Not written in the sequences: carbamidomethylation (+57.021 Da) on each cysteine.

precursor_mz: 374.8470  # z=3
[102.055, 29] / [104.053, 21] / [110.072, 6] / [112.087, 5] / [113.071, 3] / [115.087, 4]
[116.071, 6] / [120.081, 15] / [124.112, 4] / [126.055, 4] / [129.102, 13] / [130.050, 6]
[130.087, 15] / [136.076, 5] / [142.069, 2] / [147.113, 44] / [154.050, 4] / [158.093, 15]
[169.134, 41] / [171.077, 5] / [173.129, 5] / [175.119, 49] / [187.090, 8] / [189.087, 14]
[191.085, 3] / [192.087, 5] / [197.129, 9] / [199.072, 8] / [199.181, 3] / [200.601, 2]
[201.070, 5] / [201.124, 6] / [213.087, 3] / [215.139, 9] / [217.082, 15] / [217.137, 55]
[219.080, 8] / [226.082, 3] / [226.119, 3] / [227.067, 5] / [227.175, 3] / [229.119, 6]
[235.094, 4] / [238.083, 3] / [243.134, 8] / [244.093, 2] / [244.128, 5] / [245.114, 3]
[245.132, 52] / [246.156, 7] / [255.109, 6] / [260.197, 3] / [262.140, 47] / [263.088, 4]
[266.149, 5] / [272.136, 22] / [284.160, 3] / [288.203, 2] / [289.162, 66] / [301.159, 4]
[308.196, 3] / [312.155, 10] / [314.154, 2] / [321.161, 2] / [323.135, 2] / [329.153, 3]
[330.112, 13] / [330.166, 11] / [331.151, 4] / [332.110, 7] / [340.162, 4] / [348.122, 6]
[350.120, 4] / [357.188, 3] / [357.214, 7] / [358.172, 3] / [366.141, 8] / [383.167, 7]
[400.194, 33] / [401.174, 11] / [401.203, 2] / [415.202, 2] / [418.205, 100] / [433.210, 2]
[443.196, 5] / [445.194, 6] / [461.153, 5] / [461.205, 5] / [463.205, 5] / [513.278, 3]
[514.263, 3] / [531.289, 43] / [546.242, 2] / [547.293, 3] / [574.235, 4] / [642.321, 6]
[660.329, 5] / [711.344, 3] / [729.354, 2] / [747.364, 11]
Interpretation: LMMSELENR (near certain, 99%)
Formula: C45H79N13O16S2; Share of listed intensity explained: 64%; Bond coverage: 7 of 8; From protein: Adenylate kinase 4, mitochondrial (AK4, P27144); Protein positions: 72-80; Organism: Homo sapiens; Measured neutral mass: 1121.519 Da; Residues the ladder does not order: L1-M2
Annotated peaks: imm E at 102.06; imm M at 104.05; imm R-NH3 at 112.09; y1-NH3 at 158.09; y1 at 175.12; internal-SE-CO at 189.09; internal-MS-CO at 191.09; internal-SE-H2O at 199.07; y3-H2O++ at 200.60; internal-MS-H2O at 201.07; internal-EL-CO at 215.14; internal-SE at 217.08; a2 at 217.14; internal-MS at 219.08; internal-EN-H2O at 226.08; internal-MM-CO at 235.09; internal-EL at 243.13; internal-EN at 244.09; b2 at 245.13; internal-MM at 263.09; y4++ at 266.15; y2-NH3 at 272.14; y2 at 289.16; internal-SEL-H2O at 312.16; internal-MSE-H2O at 330.11; internal-SEL at 330.17; internal-MMS-H2O at 332.11; internal-MSE at 348.12; internal-MMS at 350.12; y3-H2O at 400.19; y3-NH3 at 401.17; y3 at 418.21; b4-H2O at 445.19; internal-MSEL at 461.21; b4 at 463.21; y4-H2O at 513.28; y4-NH3 at 514.26; y4 at 531.29; b5-H2O at 574.24; y5-H2O at 642.32; y5 at 660.33; y6-H2O at 729.35; y6 at 747.36

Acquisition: Organism of origin: Homo sapiens. The sample: material: kidney tissue; method: LC-MS/MS, Q Exactive HF. For digestion, trypsin was used. Ions fragmented via HCD.